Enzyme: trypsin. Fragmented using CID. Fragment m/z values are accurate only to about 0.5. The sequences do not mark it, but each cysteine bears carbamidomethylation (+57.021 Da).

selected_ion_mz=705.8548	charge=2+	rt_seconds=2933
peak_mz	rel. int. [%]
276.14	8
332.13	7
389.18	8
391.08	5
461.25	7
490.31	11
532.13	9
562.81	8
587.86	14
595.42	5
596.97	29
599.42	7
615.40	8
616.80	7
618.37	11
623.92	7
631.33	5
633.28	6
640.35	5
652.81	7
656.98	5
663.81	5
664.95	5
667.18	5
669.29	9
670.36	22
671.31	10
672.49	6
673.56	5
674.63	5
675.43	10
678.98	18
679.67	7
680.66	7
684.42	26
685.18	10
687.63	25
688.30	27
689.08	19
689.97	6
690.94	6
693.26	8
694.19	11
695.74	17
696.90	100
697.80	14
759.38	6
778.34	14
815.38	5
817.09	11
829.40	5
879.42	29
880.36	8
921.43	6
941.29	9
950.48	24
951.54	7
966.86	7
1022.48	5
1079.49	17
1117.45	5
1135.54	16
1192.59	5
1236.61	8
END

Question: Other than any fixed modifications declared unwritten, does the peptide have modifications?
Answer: No reportable modification.

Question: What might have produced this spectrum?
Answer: AFLEATCQTLTR (confident)

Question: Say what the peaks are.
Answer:
ion	m/z
y2	276.14
y3	389.18
y4	490.31
y5	618.37
y6	778.34
y7	879.42
y8	950.48
y9	1079.49
y10	1192.59
y10²⁺	596.97
y11²⁺	670.36
b3	332.13
b4	461.25
b5	532.13
b6	633.28
b8	921.43
b9	1022.48
b10	1135.54
b11	1236.61
y10-H2O²⁺	587.86
b6-H2O	615.40
b10-H2O	1117.45
prec-H2O²⁺	696.90
y7 M+1	880.36
y8 M+1	951.54